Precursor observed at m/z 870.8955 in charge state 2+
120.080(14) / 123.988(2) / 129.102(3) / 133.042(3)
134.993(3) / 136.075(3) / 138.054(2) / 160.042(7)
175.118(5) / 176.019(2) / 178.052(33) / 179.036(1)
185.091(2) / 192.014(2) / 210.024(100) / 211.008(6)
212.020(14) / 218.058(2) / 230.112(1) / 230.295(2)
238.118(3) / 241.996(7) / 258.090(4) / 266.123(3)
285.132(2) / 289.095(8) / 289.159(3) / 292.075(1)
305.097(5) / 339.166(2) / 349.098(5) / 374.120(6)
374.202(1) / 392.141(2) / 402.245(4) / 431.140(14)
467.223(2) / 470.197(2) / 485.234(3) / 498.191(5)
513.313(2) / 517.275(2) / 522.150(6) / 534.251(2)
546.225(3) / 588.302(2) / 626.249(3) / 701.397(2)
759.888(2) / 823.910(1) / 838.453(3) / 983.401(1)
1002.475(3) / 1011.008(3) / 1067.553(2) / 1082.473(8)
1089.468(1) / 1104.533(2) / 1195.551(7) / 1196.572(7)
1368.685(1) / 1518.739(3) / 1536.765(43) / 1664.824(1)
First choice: SDSAHQIDEVLHFNE
Assignment confidence: low, 45%
Also possible: n/a
Ion assignments: y(4) 546.225 | b(5) 498.191 | b(6) 626.249 | b(9) 983.401 | b(10) 1082.473 | b(11) 1195.551 | y(3)-NH3 392.141 | a(5) 470.197 | immonium F 120.080

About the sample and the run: organism=Homo sapiens. Sample conditions: material: eccrine sweat; clinical group: healthy. Digestion: trypsin. Instrument: Q Exactive Plus. The peak lists were processed by MaxQuant, which moves fragments of known charge to their 1+ m/z.